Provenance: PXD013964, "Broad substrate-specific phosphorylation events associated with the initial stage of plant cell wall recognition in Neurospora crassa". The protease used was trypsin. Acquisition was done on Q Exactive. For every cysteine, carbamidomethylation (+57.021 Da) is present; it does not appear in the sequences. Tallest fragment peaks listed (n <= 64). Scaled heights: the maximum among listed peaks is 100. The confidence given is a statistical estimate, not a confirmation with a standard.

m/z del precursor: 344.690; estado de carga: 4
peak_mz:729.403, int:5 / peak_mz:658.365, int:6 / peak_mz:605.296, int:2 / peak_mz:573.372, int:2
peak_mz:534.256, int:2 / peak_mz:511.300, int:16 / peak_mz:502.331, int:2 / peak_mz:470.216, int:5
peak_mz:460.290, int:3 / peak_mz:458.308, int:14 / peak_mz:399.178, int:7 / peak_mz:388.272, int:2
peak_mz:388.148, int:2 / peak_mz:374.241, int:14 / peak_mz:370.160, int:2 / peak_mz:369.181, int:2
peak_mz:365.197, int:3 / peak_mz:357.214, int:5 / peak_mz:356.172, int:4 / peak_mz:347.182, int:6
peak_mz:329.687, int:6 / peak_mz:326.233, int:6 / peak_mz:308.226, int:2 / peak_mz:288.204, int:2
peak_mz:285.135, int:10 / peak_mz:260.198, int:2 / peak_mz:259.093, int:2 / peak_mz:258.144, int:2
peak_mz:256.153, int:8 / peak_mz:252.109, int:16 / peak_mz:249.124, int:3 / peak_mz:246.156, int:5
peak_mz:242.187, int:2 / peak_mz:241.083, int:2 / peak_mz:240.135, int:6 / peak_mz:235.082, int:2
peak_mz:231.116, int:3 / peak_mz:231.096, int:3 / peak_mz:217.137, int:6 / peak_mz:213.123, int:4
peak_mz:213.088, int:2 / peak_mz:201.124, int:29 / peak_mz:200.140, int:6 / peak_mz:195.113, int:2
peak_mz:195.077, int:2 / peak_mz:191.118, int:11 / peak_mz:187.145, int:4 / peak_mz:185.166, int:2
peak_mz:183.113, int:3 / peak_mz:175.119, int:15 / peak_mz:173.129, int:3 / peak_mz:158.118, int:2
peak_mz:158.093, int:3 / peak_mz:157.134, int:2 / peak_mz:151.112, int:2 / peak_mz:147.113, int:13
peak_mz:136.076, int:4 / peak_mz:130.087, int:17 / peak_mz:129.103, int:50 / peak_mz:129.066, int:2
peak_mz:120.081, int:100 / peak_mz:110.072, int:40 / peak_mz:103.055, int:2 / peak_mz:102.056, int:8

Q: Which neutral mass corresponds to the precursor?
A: It is 1374.731 Da, since (m/z − 1.00728) × 4 gives that value.

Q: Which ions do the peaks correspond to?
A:
ion	m/z
y1 +K	147.113
y2 +L	260.198
y3 +N	374.241
y4 +H	511.300
y4++	256.153
y5 +F	658.365
y5++	329.687
y6 +A	729.403
b2 +IK	242.187
y1-H2O	129.103
y1-NH3	130.087
y3-NH3	357.214
internal EE-CO	231.096
internal KE-H2O	240.135
internal EE-H2O	241.083
internal HN	252.109
internal KE	258.144
internal EE	259.093
internal FH	285.135
internal AFH	356.172
internal FHN	399.178
internal AFHN	470.216
internal KEEF	534.256
imm(E)	102.056
imm(H)	110.072
imm(F)	120.081

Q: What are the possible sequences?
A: IKEEFAFHNLK
Confidence in the match: 0.99

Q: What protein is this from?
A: Cell division control protein 10 (NCU03515, Q1K4P2), residues 197 to 207.